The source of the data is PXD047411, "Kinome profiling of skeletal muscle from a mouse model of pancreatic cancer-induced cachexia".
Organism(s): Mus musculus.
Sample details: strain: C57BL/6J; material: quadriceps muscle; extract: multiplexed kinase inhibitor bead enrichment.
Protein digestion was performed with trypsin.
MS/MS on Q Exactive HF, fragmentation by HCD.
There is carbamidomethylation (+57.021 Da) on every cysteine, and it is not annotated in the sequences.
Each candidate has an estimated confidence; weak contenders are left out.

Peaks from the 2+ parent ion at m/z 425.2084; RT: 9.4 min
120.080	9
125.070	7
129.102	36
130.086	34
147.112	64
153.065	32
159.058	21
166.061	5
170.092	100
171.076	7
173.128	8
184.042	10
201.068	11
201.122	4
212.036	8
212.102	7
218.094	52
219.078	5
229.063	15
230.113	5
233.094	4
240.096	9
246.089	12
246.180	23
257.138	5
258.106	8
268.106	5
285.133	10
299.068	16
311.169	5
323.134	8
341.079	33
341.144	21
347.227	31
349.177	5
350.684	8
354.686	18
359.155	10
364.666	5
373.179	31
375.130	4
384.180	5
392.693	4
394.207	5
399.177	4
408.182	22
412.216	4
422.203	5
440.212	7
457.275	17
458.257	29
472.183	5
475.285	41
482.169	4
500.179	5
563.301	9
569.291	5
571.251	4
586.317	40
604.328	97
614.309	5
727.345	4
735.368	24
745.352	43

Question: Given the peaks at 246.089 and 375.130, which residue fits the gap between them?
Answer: The difference is 129.041, which corresponds to glutamate (E), residue mass 129.043.

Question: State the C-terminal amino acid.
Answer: Lysine, symbol K.

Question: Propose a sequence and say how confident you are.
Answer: NMEQTVK
Chance of being right: 0.99

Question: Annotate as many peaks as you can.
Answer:
- 604.33: y5
- 147.11: y1
- 218.09: a2
- 475.29: y4
- 586.32: y5-H2O
- 129.10: y1-H2O
- 130.09: y1-NH3
- 347.23: y3
- 458.26: y4-NH3
- 735.37: y6
- 246.18: y2
- 341.14: int(EQT-H2O)
- 457.28: y4-H2O
- 229.06: b2-NH3
- 246.09: b2
- 359.16: int(EQT)
- 240.10: int(EQ-H2O)
- 258.11: int(EQ)
- 173.13: int(TV-CO)
- 212.10: int(QT-H2O)
- 230.11: int(QT)
- 375.13: b3
- 201.12: int(TV)

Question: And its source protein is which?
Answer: Myosin-2 (Myh2, G3UW82), residues 1792 to 1798 (other genes whose proteins hold it: 3).

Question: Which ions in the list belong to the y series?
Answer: y1, y2, y3, y4, y5 and y6.

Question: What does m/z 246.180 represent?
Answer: m/z 246.180 is identified as y2, representing the last 2 residues (VK), charge 1+.